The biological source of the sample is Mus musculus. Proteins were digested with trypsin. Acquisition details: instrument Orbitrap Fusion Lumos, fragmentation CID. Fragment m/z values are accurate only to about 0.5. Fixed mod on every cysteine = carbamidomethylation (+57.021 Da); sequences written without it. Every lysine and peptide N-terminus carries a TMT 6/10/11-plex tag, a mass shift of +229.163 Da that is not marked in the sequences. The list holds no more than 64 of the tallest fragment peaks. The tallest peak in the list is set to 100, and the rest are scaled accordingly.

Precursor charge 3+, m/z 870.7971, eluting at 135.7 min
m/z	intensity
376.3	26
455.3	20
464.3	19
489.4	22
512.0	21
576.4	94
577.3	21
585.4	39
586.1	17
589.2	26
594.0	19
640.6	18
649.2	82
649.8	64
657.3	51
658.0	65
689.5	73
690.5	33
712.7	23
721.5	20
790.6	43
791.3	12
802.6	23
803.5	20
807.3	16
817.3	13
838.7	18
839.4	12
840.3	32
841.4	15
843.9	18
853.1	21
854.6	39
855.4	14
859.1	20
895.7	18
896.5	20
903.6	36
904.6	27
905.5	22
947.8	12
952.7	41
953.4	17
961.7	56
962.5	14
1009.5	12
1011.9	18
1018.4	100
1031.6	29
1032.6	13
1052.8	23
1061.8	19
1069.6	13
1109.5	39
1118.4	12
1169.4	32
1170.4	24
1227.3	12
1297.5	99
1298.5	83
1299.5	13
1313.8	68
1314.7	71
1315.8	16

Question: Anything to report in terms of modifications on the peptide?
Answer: No, none to report.

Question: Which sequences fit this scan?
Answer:
- EDDGGHSLEQPGQQTLISLK | confident

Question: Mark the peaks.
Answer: {"376.3": "y1", "464.3": "b7(2+)", "489.4": "y2", "576.4": "y3", "577.3": "y3+i", "585.4": "b9(2+)", "589.2": "b3", "649.2": "b10(2+)", "657.3": "y10(2+)", "689.5": "y4", "690.5": "y4+i", "721.5": "y11(2+)", "790.6": "b13(2+)", "802.6": "y5", "840.3": "b6", "841.4": "b6+i", "854.6": "b14(2+)", "903.6": "y6", "961.7": "b16(2+)", "1018.4": "b17(2+)", "1031.6": "y7", "1032.6": "y7+i", "1061.8": "b18(2+)", "1069.6": "y18(2+)", "1169.4": "b9", "1170.4": "b9+i", "1297.5": "b10", "1298.5": "b10+i", "1313.8": "y10"}